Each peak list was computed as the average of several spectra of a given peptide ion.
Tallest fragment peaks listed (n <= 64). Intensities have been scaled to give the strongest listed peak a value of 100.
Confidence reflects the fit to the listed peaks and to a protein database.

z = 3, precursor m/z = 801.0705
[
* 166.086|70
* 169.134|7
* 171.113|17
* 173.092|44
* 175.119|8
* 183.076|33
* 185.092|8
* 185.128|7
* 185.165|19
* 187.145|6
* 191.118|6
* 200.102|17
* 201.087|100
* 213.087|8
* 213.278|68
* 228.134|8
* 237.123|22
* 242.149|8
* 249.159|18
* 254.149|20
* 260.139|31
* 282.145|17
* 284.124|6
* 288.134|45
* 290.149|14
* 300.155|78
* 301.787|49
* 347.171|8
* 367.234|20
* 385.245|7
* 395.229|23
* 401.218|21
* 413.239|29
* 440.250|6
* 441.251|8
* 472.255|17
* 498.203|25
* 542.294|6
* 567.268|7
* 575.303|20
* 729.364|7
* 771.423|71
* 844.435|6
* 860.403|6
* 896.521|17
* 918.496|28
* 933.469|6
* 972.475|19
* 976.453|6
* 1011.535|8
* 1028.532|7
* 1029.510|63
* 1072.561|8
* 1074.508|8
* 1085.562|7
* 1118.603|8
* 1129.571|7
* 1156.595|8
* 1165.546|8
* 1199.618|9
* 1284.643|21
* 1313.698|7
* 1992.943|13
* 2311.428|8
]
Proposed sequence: EAVLVDIRDPQSFAMGHAVQAF
Confidence in the match: fairly high
Modifications: none
Formula: C107H165N29O32S
Calculated monoisotopic mass: 2400.1896 Da
Intensity explained: 41%
Organism: Escherichia coli
Matched peaks: 166.086: y1, 171.113: int(AV), 173.092: a2, 183.076: b2-H2O, 185.092: int(DP-CO), 200.102: int(QA), 201.087: b2, 213.087: int(DP), 228.134: int(VQ), 237.123: y2, 282.145: b3-H2O, 300.155: b3, 347.171: y3-H2O, 385.245: a4, 395.229: b4-H2O, 413.239: b4, 440.250: b8-NH3 2+, 729.364: y7, 860.403: y8, 896.521: b8, 1165.546: y11

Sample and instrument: This one is from Escherichia coli. Ions fragmented via HCD.